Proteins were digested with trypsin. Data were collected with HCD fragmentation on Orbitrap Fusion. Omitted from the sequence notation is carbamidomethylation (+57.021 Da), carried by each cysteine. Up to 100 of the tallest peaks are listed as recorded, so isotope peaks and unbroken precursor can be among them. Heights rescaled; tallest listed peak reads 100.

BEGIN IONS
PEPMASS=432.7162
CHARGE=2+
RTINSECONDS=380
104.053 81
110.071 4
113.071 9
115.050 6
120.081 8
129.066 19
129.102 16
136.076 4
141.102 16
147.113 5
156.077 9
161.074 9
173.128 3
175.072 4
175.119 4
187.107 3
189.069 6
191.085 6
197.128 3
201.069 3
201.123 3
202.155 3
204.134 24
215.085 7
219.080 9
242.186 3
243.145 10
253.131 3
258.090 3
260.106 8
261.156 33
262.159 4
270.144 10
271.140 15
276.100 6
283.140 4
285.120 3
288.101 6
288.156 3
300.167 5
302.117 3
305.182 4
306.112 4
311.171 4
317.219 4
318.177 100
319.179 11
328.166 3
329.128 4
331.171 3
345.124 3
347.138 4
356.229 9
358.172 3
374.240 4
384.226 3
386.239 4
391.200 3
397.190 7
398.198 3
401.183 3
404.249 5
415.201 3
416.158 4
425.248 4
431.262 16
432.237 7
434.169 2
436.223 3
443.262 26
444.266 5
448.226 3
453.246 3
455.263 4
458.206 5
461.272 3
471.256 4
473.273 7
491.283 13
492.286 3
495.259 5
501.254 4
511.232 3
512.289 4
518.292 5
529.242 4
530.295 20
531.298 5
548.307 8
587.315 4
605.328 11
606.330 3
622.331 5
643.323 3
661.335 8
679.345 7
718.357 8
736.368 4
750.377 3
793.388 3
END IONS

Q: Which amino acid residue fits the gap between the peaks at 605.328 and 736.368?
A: The observed gap, 131.040, agrees with the residue mass of methionine (M), 131.040.

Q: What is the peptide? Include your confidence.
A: AGMSSLK(gg)G
Estimated probability: 0.99
Alternatives: none in contention

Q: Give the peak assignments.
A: y2 = 318.177, Imm-M = 104.053, internal SLK(gg) = 443.262, internal SSLK(gg) = 530.295, b2 = 129.066, y5 = 605.328, y2 13C = 319.179, internal SSL-H2O = 270.144, y6-H2O = 718.357, b3 = 260.106, internal MSS-H2O = 288.101, internal GMS = 276.100, internal SSLK(gg) 13C = 531.298, y2-H2O = 300.167, y4 = 518.292, internal SLK(gg) 13C = 444.266, b4 = 347.138, y6 = 736.368, b6-H2O = 529.242, y5-H2O = 587.315, internal MSS = 306.112, b4-H2O = 329.128, b5-H2O = 416.158, internal SLK(gg)-H2O = 425.248, internal GMS-H2O = 258.090, y5 13C = 606.330, internal SSL = 288.156, y7 = 793.388

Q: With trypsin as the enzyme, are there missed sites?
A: No missed sites.

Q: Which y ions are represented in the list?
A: y2, y4, y5, y6 and y7.

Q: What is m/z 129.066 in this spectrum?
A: mz=129.066; ion=b2; description=the first 2 residues (AG), charge 1+

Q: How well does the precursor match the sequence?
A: The theoretical value, m/z 432.7158, yields a relative error of +0.9 ppm.